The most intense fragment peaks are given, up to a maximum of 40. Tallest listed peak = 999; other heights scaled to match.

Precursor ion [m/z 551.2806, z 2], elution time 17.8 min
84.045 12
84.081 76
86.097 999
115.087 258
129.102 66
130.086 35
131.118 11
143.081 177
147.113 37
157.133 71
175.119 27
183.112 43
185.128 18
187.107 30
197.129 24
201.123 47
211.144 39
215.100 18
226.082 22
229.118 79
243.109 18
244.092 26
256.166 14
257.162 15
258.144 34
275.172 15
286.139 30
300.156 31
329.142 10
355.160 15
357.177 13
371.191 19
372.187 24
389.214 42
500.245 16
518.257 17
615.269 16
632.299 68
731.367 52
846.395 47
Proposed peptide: AAIDVNENQK (99%)
Modified residues: none
Formula: C45H76N14O18
Theoretical neutral mass: 1100.5462 Da
Bonds covered: 8 of 9
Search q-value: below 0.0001
Protein match: UDP-glucose 6-dehydrogenase (BG04_3430, A0A0B6AK39)
Protein's organism: Priestia megaterium
Observed mass: 1100.547 Da
Stretches of unproven order: none
Peaks accounted for: 147.113: y1 | 275.172: y2 | 389.214: y3 | 518.257: y4 | 632.299: y5 | 731.367: y6 | 846.395: y7 | 143.081: b2 | 256.166: b3 | 371.191: b4 | 129.102: y1-H2O | 130.086: y1-NH3 | 257.162: y2-H2O | 258.144: y2-NH3 | 372.187: y3-NH3 | 500.245: y4-H2O | 615.269: y5-NH3 | 115.087: a2 | 157.133: int AI-CO | 185.128: int AI | 187.107: int DV-CO | 201.123: int ID-CO | 215.100: int DV | 226.082: int NE-H2O | 229.118: int ID | 243.109: int NQ | 244.092: int NE | 300.156: int AID | 84.045: imm E-H2O | 84.081: imm K-NH3 | 86.097: imm L/I

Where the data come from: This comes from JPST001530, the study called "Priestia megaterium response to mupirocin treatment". Sample from Priestia megaterium NBRC 15308 = ATCC 14581. Sample details: strain: NBRC 15308 (ATCC 14581). Proteolytic enzyme: trypsin. Spectrometer: Q Exactive.